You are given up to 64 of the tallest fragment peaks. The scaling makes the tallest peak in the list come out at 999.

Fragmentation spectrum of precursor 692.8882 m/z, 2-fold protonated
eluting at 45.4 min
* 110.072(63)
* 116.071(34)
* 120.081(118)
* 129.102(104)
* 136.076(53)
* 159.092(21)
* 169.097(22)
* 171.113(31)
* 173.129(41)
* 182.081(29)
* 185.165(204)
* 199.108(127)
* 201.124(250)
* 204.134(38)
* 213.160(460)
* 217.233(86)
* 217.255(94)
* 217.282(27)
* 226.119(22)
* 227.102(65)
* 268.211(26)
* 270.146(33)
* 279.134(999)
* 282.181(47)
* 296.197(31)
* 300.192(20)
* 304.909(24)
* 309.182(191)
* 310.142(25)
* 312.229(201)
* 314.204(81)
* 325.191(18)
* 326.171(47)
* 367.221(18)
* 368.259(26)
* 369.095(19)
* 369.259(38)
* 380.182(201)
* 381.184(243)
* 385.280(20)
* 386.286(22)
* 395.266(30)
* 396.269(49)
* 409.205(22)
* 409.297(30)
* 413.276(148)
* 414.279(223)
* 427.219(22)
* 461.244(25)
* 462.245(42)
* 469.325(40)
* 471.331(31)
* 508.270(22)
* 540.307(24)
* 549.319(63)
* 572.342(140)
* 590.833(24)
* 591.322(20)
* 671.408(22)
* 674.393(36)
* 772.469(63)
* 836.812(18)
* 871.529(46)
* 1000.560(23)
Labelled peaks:
y_2+ +GK: 204.134
y_6+: 572.342
y_7+ +V: 671.408
y_8+ +T: 772.469
y_9+ +V: 871.529
y_10+ +E: 1000.560
y_11++ +P: 549.319
y_1-H2O+: 129.102
y_11-H2O++: 540.307
y_12-H2O++: 590.833
y_12-NH3++: 591.322
b_2-H2O+: 169.097
b_3-H2O+: 270.146
Interpretation: VSTPEVTVPTAVGK
Posterior probability: 0.90
Next best: none
Molecular formula: C61H105N15O21
Monoisotopic mass: 1383.7609 Da
Share of listed intensity explained: 12%
Bonds covered: 7 of 13
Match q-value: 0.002
Source protein: Uncharacterized protein (HERILL_LOCUS3988, A0A7R8UHB5)
Protein positions: 339-352
Species: Hermetia illucens
Observed mass: 1383.762 Da
Order taken from the database: V1-T3, P9-V12, G13-K14

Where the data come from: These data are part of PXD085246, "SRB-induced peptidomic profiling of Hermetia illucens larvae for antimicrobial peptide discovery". The analysed material came from Hermetia illucens. Sample conditions: material: whole larvae; time: fifth-instar larvae, 24 h after challenge; treatment: untreated control; extract: 8 M urea lysate, ultrafiltration filtrate (peptides). There was no protease digestion in this experiment. For these measurements the instrument was Q Exactive HF-X and fragmentation was done by HCD.